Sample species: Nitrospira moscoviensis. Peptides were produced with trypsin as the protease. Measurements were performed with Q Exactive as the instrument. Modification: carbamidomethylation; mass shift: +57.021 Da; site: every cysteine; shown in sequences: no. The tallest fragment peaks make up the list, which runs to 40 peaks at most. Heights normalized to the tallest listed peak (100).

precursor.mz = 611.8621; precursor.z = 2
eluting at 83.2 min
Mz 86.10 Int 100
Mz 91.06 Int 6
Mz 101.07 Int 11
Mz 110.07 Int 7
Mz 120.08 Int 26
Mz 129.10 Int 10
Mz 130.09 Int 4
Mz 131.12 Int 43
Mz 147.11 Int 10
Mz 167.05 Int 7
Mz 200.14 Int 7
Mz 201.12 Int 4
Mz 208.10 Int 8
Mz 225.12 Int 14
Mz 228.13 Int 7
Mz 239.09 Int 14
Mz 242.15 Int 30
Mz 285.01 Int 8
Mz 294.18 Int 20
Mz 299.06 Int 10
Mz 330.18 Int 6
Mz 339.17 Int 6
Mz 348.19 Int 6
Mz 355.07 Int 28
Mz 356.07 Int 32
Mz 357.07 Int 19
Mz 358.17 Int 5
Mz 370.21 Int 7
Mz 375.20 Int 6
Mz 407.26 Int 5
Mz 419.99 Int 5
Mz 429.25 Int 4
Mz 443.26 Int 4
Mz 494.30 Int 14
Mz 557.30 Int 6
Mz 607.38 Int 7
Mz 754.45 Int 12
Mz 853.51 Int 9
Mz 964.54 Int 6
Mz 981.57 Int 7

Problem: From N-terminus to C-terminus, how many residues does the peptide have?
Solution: The peptide is 10 residues long.

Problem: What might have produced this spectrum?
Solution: LQQVFLSIFK, 0.99

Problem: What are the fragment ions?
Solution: immonium L/I 86.10 | immonium Q 101.07 | immonium F 120.08 | y1-H2O+ 129.10 | y1-NH3+ 130.09 | y1+ 147.11 | int. QV-CO 200.14 | int. LS 201.12 | b2-NH3+ 225.12 | int. QV 228.13 | b2+ 242.15 | y2+ 294.18 | int. FLS-H2O 330.18 | int. FLS 348.19 | b3+ 370.21 | int. QVF 375.20 | y3+ 407.26 | y4+ 494.30 | y5+ 607.38 | y6+ 754.45 | y7+ 853.51 | y8-NH3+ 964.54 | y8+ 981.57

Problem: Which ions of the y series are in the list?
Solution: y1, y2, y3, y4, y5, y6, y7 and y8.

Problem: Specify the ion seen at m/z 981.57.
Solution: The identity of the m/z 981.57 peak is y8+: the last 8 residues (QVFLSIFK), charge 1+.

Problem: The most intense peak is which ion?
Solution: It is immonium L/I at m/z 86.10: the immonium ion of leucine or isoleucine.

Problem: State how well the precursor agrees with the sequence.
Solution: The calculated m/z equals 611.8633; accordingly, the error equals -2.0 ppm.